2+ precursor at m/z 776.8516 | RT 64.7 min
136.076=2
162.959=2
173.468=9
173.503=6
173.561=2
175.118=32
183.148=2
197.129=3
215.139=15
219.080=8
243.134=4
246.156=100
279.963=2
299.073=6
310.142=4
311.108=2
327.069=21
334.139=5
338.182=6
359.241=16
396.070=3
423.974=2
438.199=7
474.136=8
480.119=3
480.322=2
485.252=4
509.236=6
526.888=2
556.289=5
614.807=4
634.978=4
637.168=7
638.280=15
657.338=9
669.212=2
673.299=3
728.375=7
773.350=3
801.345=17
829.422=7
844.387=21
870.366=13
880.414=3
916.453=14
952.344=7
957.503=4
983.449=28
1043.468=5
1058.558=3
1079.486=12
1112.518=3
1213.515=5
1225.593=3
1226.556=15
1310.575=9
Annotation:
mz,ion
175.118,y1
246.156,y2
359.241,y3
673.299,y5
1213.515,y10
1310.575,y11
243.134,b2
880.414,b8
1043.468,b9
215.139,a2
310.142,PPD internal
438.199,PPDQ internal
509.236,PPDQA internal
638.280,PPDQAE internal
136.076,imm. Y
Leading candidate: ELPPDQAEYC(triox)IAR
Confidence: fairly high
Runners-up: -
Theoretical neutral mass: 1551.6875 Da | Mass error: +0.7 ppm | Cleavages seen: 7 of 12

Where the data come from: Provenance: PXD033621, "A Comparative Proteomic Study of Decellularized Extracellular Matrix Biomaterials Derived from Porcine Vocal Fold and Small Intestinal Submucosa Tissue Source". The sample is from Sus scrofa. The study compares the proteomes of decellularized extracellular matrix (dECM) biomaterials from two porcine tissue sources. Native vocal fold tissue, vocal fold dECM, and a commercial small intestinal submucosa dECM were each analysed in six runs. Conditions of this sample: material: small intestinal submucosa; treatment: decellularized (commercial). Protein cleavage by trypsin. Acquired on Orbitrap Fusion.